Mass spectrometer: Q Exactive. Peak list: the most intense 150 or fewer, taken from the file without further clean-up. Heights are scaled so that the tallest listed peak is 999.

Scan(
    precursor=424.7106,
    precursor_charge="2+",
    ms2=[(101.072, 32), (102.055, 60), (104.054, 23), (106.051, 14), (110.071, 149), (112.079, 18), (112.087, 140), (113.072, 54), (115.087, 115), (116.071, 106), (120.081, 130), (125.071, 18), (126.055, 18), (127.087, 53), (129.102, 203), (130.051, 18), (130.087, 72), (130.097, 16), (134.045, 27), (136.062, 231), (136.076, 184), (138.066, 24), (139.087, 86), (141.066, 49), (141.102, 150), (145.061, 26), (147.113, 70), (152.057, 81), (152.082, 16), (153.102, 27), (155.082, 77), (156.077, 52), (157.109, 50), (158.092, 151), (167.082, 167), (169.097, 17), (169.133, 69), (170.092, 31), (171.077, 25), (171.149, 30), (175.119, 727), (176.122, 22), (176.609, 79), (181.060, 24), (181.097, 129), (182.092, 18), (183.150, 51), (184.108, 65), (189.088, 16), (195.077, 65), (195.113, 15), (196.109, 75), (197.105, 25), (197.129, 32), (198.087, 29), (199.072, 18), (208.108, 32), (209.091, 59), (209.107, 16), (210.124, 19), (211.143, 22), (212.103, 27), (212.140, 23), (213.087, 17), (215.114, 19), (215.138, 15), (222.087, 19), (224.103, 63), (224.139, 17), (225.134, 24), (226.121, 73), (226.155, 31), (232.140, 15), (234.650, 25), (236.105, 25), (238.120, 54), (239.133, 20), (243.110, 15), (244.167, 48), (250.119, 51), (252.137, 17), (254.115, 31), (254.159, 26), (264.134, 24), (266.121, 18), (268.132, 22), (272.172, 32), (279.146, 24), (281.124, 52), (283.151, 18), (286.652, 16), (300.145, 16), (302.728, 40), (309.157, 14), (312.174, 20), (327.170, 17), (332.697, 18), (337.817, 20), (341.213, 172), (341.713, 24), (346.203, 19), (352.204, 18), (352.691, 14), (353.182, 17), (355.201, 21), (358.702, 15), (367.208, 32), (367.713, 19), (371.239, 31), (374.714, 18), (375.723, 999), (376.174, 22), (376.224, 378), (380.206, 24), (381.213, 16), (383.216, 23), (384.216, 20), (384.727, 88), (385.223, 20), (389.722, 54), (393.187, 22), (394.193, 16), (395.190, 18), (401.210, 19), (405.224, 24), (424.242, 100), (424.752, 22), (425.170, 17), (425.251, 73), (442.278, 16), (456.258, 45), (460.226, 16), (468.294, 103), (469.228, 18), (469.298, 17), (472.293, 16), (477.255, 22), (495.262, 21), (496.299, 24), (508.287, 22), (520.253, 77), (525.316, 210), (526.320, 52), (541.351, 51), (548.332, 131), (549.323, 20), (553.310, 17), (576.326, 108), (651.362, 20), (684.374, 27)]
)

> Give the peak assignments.
375.723 is parent-H3PO4++, 175.119 is y1, 376.224 is parent-H3PO4++ iso1, 525.316 is y5, 158.092 is y1-NH3, 112.087 is imm R-NH3, 576.326 is b6-H3PO4, 468.294 is y4, 526.320 is y5 iso1, 157.109 is y1-H2O, 272.172 is y2, 254.159 is y2-H2O, 234.650 is y4++, 176.122 is y1 iso1, 508.287 is y5-NH3, 283.151 is b3-H3PO4, 469.298 is y4 iso1

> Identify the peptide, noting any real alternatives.
RS[Phospho]GVPPR
Estimated confidence: probable, 85%
Alternative assignments: RS[Phospho]GPVPR - unlikely, 15%
The peaks leave doubt about the order of one residue pair.

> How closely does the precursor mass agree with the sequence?
The error is +0.1 ppm relative to the theoretical m/z of 424.7106.